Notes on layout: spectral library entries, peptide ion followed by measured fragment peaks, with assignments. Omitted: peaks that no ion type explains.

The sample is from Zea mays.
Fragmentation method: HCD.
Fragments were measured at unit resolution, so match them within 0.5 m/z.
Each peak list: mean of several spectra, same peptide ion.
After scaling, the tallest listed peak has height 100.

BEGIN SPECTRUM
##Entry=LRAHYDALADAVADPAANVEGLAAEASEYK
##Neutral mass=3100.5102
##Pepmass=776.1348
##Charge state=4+
mz, I(rel) %, annotation
414.4, 35, b7++
421.3, 6, y3-H2O
439.3, 6, y3
527.3, 14, b15+++
564.0, 84, b10++
597.4, 21, y5
599.6, 100, b11++
684.6, 22, b13++
708.4, 9, y6-H2O
733.1, 8, b14-H2O++
756.5, 13, b6
757.5, 7, b6 13C
797.5, 41, y7
798.4, 16, y7 13C
810.6, 8, y16++
825.9, 17, b16++
827.5, 16, b7
828.5, 8, b7 13C
850.5, 5, y8-H2O
861.7, 25, b17++
868.5, 46, y8
869.5, 18, y8 13C
918.8, 30, b18++
940.6, 14, b8
941.6, 6, b8 13C
981.6, 9, y9
982.6, 6, y9 13C
1011.6, 9, b9
1038.6, 44, y10
1039.6, 22, y10 13C
1126.7, 13, b10
1127.6, 7, b10 13C
1149.6, 8, y11-H2O
1167.6, 46, y11
1168.6, 22, y11 13C
1197.7, 13, b11
1198.7, 7, b11 13C
1266.7, 7, y12
1296.7, 10, b12
1367.8, 8, b13
1368.8, 5, b13 13C
1380.7, 6, y13
1482.8, 24, b14
1483.8, 17, b14 13C
END SPECTRUM
How sure: 0.99

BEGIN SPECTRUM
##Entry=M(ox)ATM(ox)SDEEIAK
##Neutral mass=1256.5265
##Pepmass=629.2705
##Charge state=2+
mz, I(rel) %, annotation
129.1, 41, y1-H2O
147.1, 42, y1
191.0, 100, a2
218.1, 81, y2
511.2, 31, y9-H2O++
546.8, 28, y10-H2O++
620.0, 64, precursor-H2O++
791.4, 52, y7
792.3, 32, y7 13C
938.4, 40, y8
939.4, 28, y8 13C
1039.5, 61, y9
END SPECTRUM
How sure: 0.99

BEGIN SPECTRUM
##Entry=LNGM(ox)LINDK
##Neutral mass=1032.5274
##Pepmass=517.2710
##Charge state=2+
mz, I(rel) %, annotation
211.1, 43, b2-NH3
244.1, 11, y2-H2O
267.2, 9, b3-H2O
285.2, 24, b3
432.2, 20, b4
489.3, 77, y4
788.5, 11, y7-H2O
806.5, 100, y7
807.5, 28, y7 13C
903.5, 28, y8-NH3
920.5, 60, y8
END SPECTRUM
How sure: 0.99

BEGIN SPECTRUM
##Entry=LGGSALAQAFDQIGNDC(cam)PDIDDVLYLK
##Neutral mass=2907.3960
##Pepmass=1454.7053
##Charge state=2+
mz, I(rel) %, annotation
120.2, 68, Imm-F
136.1, 49, Imm-Y
147.1, 71, y1
368.1, 56, b5-H2O
386.1, 67, b5
423.2, 73, y3
481.2, 56, b6-H2O
499.2, 62, b6
536.2, 78, y4
635.3, 82, y5
698.4, 57, b8
769.4, 58, b9
865.5, 68, y7
916.5, 53, b10
978.5, 57, y8
1159.4, 75, b12
1190.6, 100, y10
1191.6, 56, y10 13C
END SPECTRUM
How sure: 0.99

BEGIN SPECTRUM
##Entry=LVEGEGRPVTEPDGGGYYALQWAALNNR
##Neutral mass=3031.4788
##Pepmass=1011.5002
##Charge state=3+
mz, I(rel) %, annotation
289.2, 14, y2
386.2, 12, y3-NH3
403.3, 35, y3
587.4, 63, y5
658.5, 77, y6
659.4, 25, y6 13C
741.5, 21, b7
742.5, 13, b7 13C
826.6, 11, y7-H2O
827.6, 13, y15++ or y7-NH3
844.5, 100, y7
845.6, 38, y7 13C
857.8, 18, b17++
937.6, 19, b9
938.7, 14, b9 13C
955.6, 28, y8-NH3
956.6, 13, y8-NH3 13C
972.6, 59, y8
973.6, 44, y8 13C
1038.7, 16, b10
1085.7, 46, y9
1086.7, 30, y9 13C
1139.7, 13, y10-NH3 or a11
1156.7, 43, y10
1157.8, 24, y10 13C
1167.7, 47, b11
1168.7, 31, b11 13C
1319.8, 25, y11
1320.8, 20, y11 13C
1379.8, 12, b13
1411.1, 21, y26++
1533.8, 18, b16-NH3
1534.8, 14, b16-NH3 13C
1550.9, 12, b16
1551.9, 8, b16 13C
END SPECTRUM
How sure: 0.99